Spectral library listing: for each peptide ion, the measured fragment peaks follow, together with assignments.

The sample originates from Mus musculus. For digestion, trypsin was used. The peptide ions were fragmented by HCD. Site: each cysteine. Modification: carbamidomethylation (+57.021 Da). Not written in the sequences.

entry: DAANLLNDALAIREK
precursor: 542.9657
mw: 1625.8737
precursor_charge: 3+
    pic 110.072 intensité 4
    pic 115.087 intensité 4
    pic 120.081 intensité 24
    pic 129.102 intensité 62 y1-H2O
    pic 130.086 intensité 20 y1-NH3
    pic 133.061 intensité 7
    pic 141.066 intensité 20
    pic 142.123 intensité 11
    pic 143.118 intensité 8
    pic 147.113 intensité 27 y1
    pic 152.107 intensité 4
    pic 155.118 intensité 8
    pic 157.134 intensité 4
    pic 159.077 intensité 100 a2
    pic 169.061 intensité 8 b2-H2O
    pic 183.113 intensité 8
    pic 183.149 intensité 53
    pic 185.165 intensité 10
    pic 186.087 intensité 29
    pic 187.071 intensité 63 b2
    pic 187.144 intensité 44
    pic 199.181 intensité 7
    pic 200.139 intensité 22
    pic 201.124 intensité 8
    pic 211.144 intensité 43
    pic 213.160 intensité 10
    pic 215.139 intensité 11
    pic 228.134 intensité 18
    pic 230.077 intensité 9
    pic 242.186 intensité 17
    pic 245.129 intensité 9
    pic 254.150 intensité 11
    pic 258.109 intensité 11 b3
    pic 299.172 intensité 13 internal-ANL
    pic 301.114 intensité 7 internal-NDA
    pic 310.212 intensité 23
    pic 320.160 intensité 37
    pic 341.254 intensité 4
    pic 343.161 intensité 7 internal-LND
    pic 367.234 intensité 7
    pic 398.259 intensité 4
    pic 423.297 intensité 8
    pic 432.256 intensité 10 y3
    pic 435.776 intensité 11
    pic 448.256 intensité 9
    pic 451.919 intensité 7
    pic 488.284 intensité 4
    pic 522.622 intensité 14
    pic 522.955 intensité 22
    pic 545.342 intensité 13 y4
    pic 551.322 intensité 4
    pic 561.340 intensité 5
    pic 571.829 intensité 9 y10^2
    pic 616.377 intensité 35 y5
    pic 660.406 intensité 24
    pic 668.860 intensité 4
    pic 729.462 intensité 20 y6
    pic 773.492 intensité 7
    pic 775.416 intensité 8
    pic 800.501 intensité 21 y7
    pic 915.528 intensité 14 y8
    pic 1012.540 intensité 4 y9-NH3
    pic 1029.568 intensité 26 y9
    pic 1142.649 intensité 8 y10
END
How sure: near certain, 99%

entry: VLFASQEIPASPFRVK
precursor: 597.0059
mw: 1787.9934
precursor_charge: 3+
    pic 100.170 intensité 4
    pic 100.282 intensité 2
    pic 101.071 intensité 8 immonium Q
    pic 102.055 intensité 6 immonium E
    pic 105.066 intensité 4
    pic 110.072 intensité 6
    pic 120.081 intensité 45 immonium F
    pic 129.102 intensité 8 y1-H2O
    pic 130.086 intensité 7 y1-NH3
    pic 131.082 intensité 6 internal-AS-CO
    pic 136.076 intensité 5
    pic 141.102 intensité 7 internal-PA-CO
    pic 147.113 intensité 9 y1
    pic 159.077 intensité 7 internal-AS
    pic 159.092 intensité 4
    pic 169.097 intensité 8 internal-PA
    pic 181.061 intensité 3
    pic 185.165 intensité 63 a2
    pic 191.118 intensité 12 internal-FA-CO
    pic 197.129 intensité 3
    pic 198.087 intensité 3 internal-SQ-H2O
    pic 199.071 intensité 3
    pic 199.181 intensité 5
    pic 213.160 intensité 29 b2
    pic 215.139 intensité 4
    pic 216.098 intensité 20 internal-SQ
    pic 219.113 intensité 11 internal-FA
    pic 227.175 intensité 4
    pic 233.165 intensité 6 internal-LF-CO
    pic 240.098 intensité 3 internal-QE-H2O
    pic 241.082 intensité 4
    pic 251.150 intensité 3
    pic 256.129 intensité 6 internal-PAS
    pic 258.108 intensité 10 internal-QE
    pic 261.160 intensité 6 internal-LF
    pic 269.124 intensité 3 internal-ASQ-H2O
    pic 287.135 intensité 3 internal-ASQ
    pic 306.144 intensité 3 internal-FAS
    pic 315.206 intensité 3
    pic 327.130 intensité 3 internal-SQE-H2O
    pic 328.114 intensité 6
    pic 345.140 intensité 22 internal-SQE
    pic 360.228 intensité 5 b3
    pic 371.191 intensité 3 internal-QEI
    pic 384.203 intensité 3
    pic 416.175 intensité 9 internal-ASQE
    pic 434.202 intensité 3 internal-FASQ
    pic 451.266 intensité 7 y8^2
    pic 458.224 intensité 3 internal-SQEI
    pic 518.308 intensité 3
    pic 545.237 intensité 3
    pic 563.246 intensité 7
    pic 629.377 intensité 3 y5-NH3
    pic 646.403 intensité 18 y5
    pic 656.348 intensité 3 internal-PASPFR
    pic 676.329 intensité 3
    pic 733.435 intensité 15 y6
    pic 773.430 intensité 10
    pic 804.473 intensité 10 y7
    pic 883.515 intensité 4 y8-H2O
    pic 884.501 intensité 9 y8-NH3
    pic 901.525 intensité 100 y8
    pic 1014.609 intensité 8 y9
    pic 1143.652 intensité 5 y10
END
How sure: near certain, 99%

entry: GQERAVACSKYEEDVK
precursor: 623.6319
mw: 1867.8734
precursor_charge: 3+
    pic 101.108 intensité 2 immonium K
    pic 102.055 intensité 3 immonium E
    pic 110.072 intensité 10
    pic 115.087 intensité 2
    pic 120.081 intensité 3
    pic 128.071 intensité 3
    pic 129.066 intensité 5
    pic 129.102 intensité 100 y1-H2O
    pic 130.086 intensité 38 y1-NH3
    pic 133.043 intensité 8 immonium C(cam)
    pic 136.076 intensité 22 immonium Y
    pic 143.081 intensité 6
    pic 147.113 intensité 58 y1
    pic 171.113 intensité 3 internal-AV
    pic 186.088 intensité 3 b2
    pic 213.087 intensité 2
    pic 216.134 intensité 16 internal-SK
    pic 218.150 intensité 7
    pic 226.118 intensité 2
    pic 228.170 intensité 5 y2-H2O
    pic 246.181 intensité 47 y2
    pic 265.118 intensité 7 internal-YE-CO
    pic 293.113 intensité 8 internal-YE
    pic 298.661 intensité 3
    pic 301.187 intensité 2
    pic 306.145 intensité 3
    pic 307.174 intensité 9
    pic 342.693 intensité 3
    pic 361.207 intensité 3 y3
    pic 364.234 intensité 3
    pic 471.231 intensité 5 b4
    pic 490.251 intensité 2 y4
    pic 514.274 intensité 3 a5
    pic 514.796 intensité 3
    pic 537.183 intensité 5 internal-YEED
    pic 542.270 intensité 6 b5
    pic 544.268 intensité 2 b10^2
    pic 559.820 intensité 2
    pic 576.290 intensité 2
    pic 613.341 intensité 9 a6
    pic 614.846 intensité 3
    pic 616.797 intensité 3 b11-H2O^2
    pic 617.296 intensité 6
    pic 619.292 intensité 6 y5
    pic 625.803 intensité 2 b11^2
    pic 626.301 intensité 3 b11^2 isotope
    pic 641.337 intensité 10 b6
    pic 684.376 intensité 9 a7
    pic 690.323 intensité 2 b12^2
    pic 712.371 intensité 15 b7
    pic 752.313 intensité 2
    pic 764.345 intensité 2 y6-H2O
    pic 781.392 intensité 5
    pic 782.354 intensité 9 y6
    pic 812.356 intensité 7 b14^2
    pic 812.852 intensité 9 b14^2 isotope
    pic 844.410 intensité 6 a8
    pic 872.407 intensité 11 b8
    pic 911.444 intensité 2
    pic 931.439 intensité 6 a9
    pic 941.422 intensité 3 b9-H2O
    pic 959.435 intensité 14 b9
    pic 976.466 intensité 11
    pic 1087.526 intensité 6 b10
END
How sure: near certain, 99%

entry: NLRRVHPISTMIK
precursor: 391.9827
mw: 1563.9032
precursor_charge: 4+
    pic 104.053 intensité 30 immonium M
    pic 110.072 intensité 47 immonium H
    pic 115.087 intensité 7
    pic 120.081 intensité 45
    pic 129.102 intensité 37 y1-H2O
    pic 130.086 intensité 38 y1-NH3
    pic 136.076 intensité 10
    pic 143.082 intensité 6
    pic 147.113 intensité 41 y1
    pic 149.023 intensité 7
    pic 157.134 intensité 59
    pic 166.086 intensité 15
    pic 167.082 intensité 29
    pic 171.077 intensité 5 internal-ST-H2O
    pic 183.149 intensité 44 internal-PI-CO
    pic 185.129 intensité 22
    pic 189.087 intensité 9 internal-ST
    pic 200.139 intensité 8 a2
    pic 201.124 intensité 6 internal-IS
    pic 211.144 intensité 7 internal-PI
    pic 217.082 intensité 5
    pic 217.137 intensité 9
    pic 233.096 intensité 7 internal-TM
    pic 250.161 intensité 10
    pic 252.109 intensité 5
    pic 260.197 intensité 21 y2
    pic 265.195 intensité 8
    pic 270.672 intensité 16 b4^2
    pic 302.117 intensité 20 internal-STM-H2O
    pic 306.209 intensité 8
    pic 319.714 intensité 10
    pic 320.127 intensité 8 internal-STM
    pic 320.206 intensité 38 b5^2
    pic 366.225 intensité 20 b3-H2O
    pic 374.738 intensité 80
    pic 380.222 intensité 12 b6-NH3^2
    pic 388.736 intensité 100 b6^2
    pic 402.732 intensité 5
    pic 437.262 intensité 9 b7^2
    pic 469.252 intensité 7
    pic 470.255 intensité 9
    pic 471.294 intensité 5
    pic 479.807 intensité 12
    pic 493.805 intensité 5 b8^2
    pic 517.345 intensité 7
    pic 528.315 intensité 8 b9-H2O^2
    pic 528.816 intensité 9 b9-H2O^2 isotope
    pic 529.383 intensité 12
    pic 565.832 intensité 5
    pic 573.846 intensité 11
    pic 578.839 intensité 8 b10-H2O^2
    pic 579.313 intensité 15 y5
    pic 587.845 intensité 5 b10^2
    pic 588.335 intensité 5
    pic 588.383 intensité 16
    pic 589.328 intensité 10
    pic 617.321 intensité 5
    pic 622.379 intensité 6 b5-NH3
    pic 639.411 intensité 7 b5
    pic 676.362 intensité 5
    pic 717.424 intensité 10 y12-NH3^2
    pic 741.462 intensité 14
    pic 759.438 intensité 5 b6-NH3
    pic 804.458 intensité 37
END
How sure: near certain, 99%

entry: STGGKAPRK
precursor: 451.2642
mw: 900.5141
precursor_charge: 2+
    pic 110.072 intensité 3
    pic 116.071 intensité 42
    pic 129.102 intensité 76 y1-H2O
    pic 130.086 intensité 4 y1-NH3
    pic 143.081 intensité 37
    pic 147.113 intensité 6 y1
    pic 156.077 intensité 3
    pic 159.076 intensité 3 internal-TG
    pic 161.092 intensité 41 a2
    pic 171.076 intensité 18 b2-H2O
    pic 175.119 intensité 3
    pic 186.124 intensité 14 internal-GK
    pic 189.087 intensité 22 b2
    pic 212.139 intensité 4
    pic 226.155 intensité 4
    pic 228.098 intensité 11 b3-H2O
    pic 243.145 intensité 7 internal-GGK
    pic 254.161 intensité 4 internal-PR
    pic 255.145 intensité 3
    pic 272.171 intensité 12
    pic 291.689 intensité 4 y5-NH3^2
    pic 293.176 intensité 19
    pic 296.171 intensité 4
    pic 300.202 intensité 7 y5^2
    pic 303.129 intensité 3 b4
    pic 314.182 intensité 8 internal-GGKA
    pic 325.198 intensité 3 internal-APR
    pic 326.182 intensité 3
    pic 328.713 intensité 13 y6^2
    pic 334.695 intensité 4
    pic 343.208 intensité 19
    pic 343.700 intensité 15
    pic 348.711 intensité 4 y7-NH3^2
    pic 357.224 intensité 54 y7^2
    pic 360.692 intensité 6
    pic 372.260 intensité 3
    pic 378.211 intensité 7 b8^2
    pic 383.239 intensité 12 y3-NH3
    pic 387.216 intensité 32
    pic 398.742 intensité 4 y8-H2O^2
    pic 400.266 intensité 38 y3
    pic 402.727 intensité 3
    pic 407.748 intensité 30 y8^2
    pic 424.740 intensité 6
    pic 427.253 intensité 4
    pic 442.259 intensité 8 prec-H2O^2
    pic 442.754 intensité 3 prec-NH3^2
    pic 453.292 intensité 3 y4-H2O
    pic 454.276 intensité 7 y4-NH3
    pic 471.303 intensité 76 y4
    pic 484.251 intensité 3 b6-H2O
    pic 502.261 intensité 4 b6
    pic 528.325 intensité 9
    pic 567.335 intensité 4
    pic 585.346 intensité 42
    pic 599.398 intensité 15 y5
    pic 656.419 intensité 24 y6
    pic 674.419 intensité 4
    pic 696.415 intensité 9 y7-NH3
    pic 713.441 intensité 100 y7
    pic 747.329 intensité 3
    pic 773.424 intensité 6
    pic 773.487 intensité 3
    pic 814.488 intensité 3 y8
END
How sure: near certain, 99%

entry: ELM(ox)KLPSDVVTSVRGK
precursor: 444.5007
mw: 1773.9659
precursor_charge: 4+
    pic 102.055 intensité 8 a1
    pic 120.081 intensité 5
    pic 128.107 intensité 6
    pic 129.103 intensité 47 y1-H2O
    pic 130.087 intensité 7 y1-NH3
    pic 147.113 intensité 8 y1
    pic 157.097 intensité 13 internal-PS-CO
    pic 167.056 intensité 9
    pic 171.150 intensité 15 internal-VV-CO
    pic 173.129 intensité 8 internal-VT-CO
    pic 185.092 intensité 8 internal-PS
    pic 187.108 intensité 28 y2-NH3
    pic 189.087 intensité 5 internal-TS
    pic 197.129 intensité 33
    pic 197.165 intensité 6
    pic 199.145 intensité 7 internal-VV
    pic 201.124 intensité 5 internal-VT
    pic 203.066 intensité 8 internal-SD
    pic 207.113 intensité 6
    pic 212.139 intensité 7
    pic 215.103 intensité 16 internal-DV
    pic 215.139 intensité 22 a2
    pic 218.632 intensité 5
    pic 225.123 intensité 6 b2-H2O
    pic 261.176 intensité 19
    pic 276.138 intensité 21 internal-M(ox)K
    pic 282.109 intensité 8 internal-PSD-H2O
    pic 293.176 intensité 5
    pic 300.119 intensité 30 internal-PSD
    pic 302.135 intensité 13 internal-SDV
    pic 308.161 intensité 6
    pic 324.195 intensité 18 y6^2
    pic 325.187 intensité 5
    pic 341.018 intensité 5
    pic 343.210 intensité 7 y3-NH3
    pic 359.029 intensité 48
    pic 360.235 intensité 9 y3
    pic 364.724 intensité 5 y7-H2O^2
    pic 371.193 intensité 12
    pic 372.159 intensité 53 b3-H2O
    pic 373.730 intensité 11 y7^2
    pic 382.549 intensité 7
    pic 389.222 intensité 6 internal-LM(ox)K
    pic 399.187 intensité 16 internal-PSDV
    pic 418.241 intensité 8
    pic 436.255 intensité 15
    pic 459.304 intensité 16 y4
    pic 500.254 intensité 10 b4-H2O
    pic 519.290 intensité 18
    pic 529.310 intensité 5 y5-NH3
    pic 531.329 intensité 10
    pic 546.336 intensité 49 y5
    pic 549.340 intensité 22
    pic 585.346 intensité 7
    pic 595.327 intensité 10
    pic 603.357 intensité 5
    pic 613.338 intensité 23 b5-H2O
    pic 618.358 intensité 6
    pic 629.370 intensité 6
    pic 630.359 intensité 5 y6-NH3
    pic 647.384 intensité 100 y6
    pic 746.452 intensité 44 y7
    pic 845.519 intensité 11 y8
    pic 1047.579 intensité 6 y10
END
How sure: near certain, 99%